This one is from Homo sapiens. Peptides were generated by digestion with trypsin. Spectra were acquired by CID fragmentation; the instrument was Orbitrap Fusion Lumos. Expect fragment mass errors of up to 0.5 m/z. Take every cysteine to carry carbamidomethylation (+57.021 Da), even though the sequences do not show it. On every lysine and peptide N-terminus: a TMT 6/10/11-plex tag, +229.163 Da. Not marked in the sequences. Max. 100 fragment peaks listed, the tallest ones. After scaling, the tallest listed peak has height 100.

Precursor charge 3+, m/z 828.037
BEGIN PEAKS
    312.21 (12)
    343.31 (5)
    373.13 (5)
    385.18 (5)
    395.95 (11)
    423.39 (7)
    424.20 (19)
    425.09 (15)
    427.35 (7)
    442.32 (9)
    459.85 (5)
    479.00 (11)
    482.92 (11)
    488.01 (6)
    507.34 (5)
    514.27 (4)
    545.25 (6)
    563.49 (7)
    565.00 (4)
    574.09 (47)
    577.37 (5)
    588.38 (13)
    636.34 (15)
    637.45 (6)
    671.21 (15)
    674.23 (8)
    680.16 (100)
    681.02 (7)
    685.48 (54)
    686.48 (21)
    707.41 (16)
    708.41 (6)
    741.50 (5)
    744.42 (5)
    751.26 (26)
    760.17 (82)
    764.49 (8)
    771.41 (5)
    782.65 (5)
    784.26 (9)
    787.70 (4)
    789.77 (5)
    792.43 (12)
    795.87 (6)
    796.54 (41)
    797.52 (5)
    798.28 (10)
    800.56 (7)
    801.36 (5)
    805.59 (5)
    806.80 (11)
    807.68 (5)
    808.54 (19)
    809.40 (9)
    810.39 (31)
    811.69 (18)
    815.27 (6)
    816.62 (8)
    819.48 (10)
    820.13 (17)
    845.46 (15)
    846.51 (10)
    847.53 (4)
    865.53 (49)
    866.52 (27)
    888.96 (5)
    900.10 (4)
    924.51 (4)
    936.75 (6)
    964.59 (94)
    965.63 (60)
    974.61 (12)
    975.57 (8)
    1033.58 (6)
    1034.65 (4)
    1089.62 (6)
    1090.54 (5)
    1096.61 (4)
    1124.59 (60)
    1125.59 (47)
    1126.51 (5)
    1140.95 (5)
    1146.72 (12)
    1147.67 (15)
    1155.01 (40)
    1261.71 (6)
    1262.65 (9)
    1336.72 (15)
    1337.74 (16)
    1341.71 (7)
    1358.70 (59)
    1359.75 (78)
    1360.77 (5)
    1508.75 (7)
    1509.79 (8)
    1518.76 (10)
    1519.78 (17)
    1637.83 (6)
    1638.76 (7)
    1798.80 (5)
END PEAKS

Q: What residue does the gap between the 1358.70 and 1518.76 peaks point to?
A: The gap is 160.06, which matches cysteine (C) with carbamidomethylation, residue mass 160.03.

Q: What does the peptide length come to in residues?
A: It contains 19 residues.

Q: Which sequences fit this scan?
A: YNEATGVCPDGDECPYLHR
Probability correct: 99%

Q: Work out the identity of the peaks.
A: 680.16 (y11^2), 964.59 (b7), 760.17 (y12^2), 1124.59 (b8), 965.63 (b7 iso1), 1358.70 (y11), 685.48 (y5), 865.53 (b6), 1125.59 (b8 iso1), 574.09 (y9^2), 810.39 (b13-H2O^2), 866.52 (b6 iso1), 686.48 (y5 iso1), 808.54 (b5), 707.41 (b4), 636.34 (b3), 1336.72 (b10), 845.46 (y6), 588.38 (y4), 312.21 (y2), 974.61 (y7), 1146.72 (y9), 482.92 (b7^2), 819.48 (b13^2), 1518.76 (y12), 846.51 (y6 iso1), 975.57 (y7 iso1), 423.39 (y6^2), 1638.76 (b13 iso1), 800.56 (y13-H2O^2), 1508.75 (b12), 1261.71 (y10), 1089.62 (y8), 708.41 (b4 iso1), 488.01 (y7^2), 637.45 (b3 iso1), 1637.83 (b13), 343.31 (y5^2), 1090.54 (y8 iso1), 507.34 (b2), 1096.61 (a8)